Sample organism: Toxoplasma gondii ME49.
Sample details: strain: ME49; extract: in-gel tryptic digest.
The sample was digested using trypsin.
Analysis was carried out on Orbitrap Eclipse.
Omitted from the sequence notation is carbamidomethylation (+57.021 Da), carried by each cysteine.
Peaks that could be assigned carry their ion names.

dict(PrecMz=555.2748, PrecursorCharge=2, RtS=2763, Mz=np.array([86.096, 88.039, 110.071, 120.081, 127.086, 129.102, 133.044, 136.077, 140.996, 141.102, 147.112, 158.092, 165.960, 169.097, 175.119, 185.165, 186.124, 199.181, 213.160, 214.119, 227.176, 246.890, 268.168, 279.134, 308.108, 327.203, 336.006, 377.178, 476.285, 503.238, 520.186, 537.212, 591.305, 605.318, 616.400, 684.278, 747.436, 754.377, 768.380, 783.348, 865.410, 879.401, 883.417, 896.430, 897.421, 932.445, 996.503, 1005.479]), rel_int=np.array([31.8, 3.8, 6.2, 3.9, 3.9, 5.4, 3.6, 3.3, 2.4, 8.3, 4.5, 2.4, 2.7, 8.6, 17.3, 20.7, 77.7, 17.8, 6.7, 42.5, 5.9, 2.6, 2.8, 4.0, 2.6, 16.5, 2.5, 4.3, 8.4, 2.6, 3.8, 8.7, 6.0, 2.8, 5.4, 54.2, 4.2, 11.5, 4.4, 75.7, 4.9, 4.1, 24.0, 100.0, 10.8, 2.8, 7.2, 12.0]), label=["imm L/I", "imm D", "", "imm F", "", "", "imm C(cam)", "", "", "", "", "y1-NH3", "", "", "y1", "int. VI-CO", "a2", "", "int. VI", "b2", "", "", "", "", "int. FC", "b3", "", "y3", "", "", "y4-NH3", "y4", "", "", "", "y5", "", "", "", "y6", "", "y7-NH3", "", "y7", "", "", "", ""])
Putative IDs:
1. NVIVFCSDR 99%
Modifications: only the fixed ones | Formula: C47H76N14O15S | Monoisotopic mass: 1108.5335 Da | Explained intensity: 72% | Bond coverage: 6 of 8 | From protein: Activating signal cointegrator 1 complex subunit 3 family 1 ASCC3L1, putative (TGME49_223390, S8G5E6) | Protein positions: 1623-1631 | Measured neutral mass: 1108.535 Da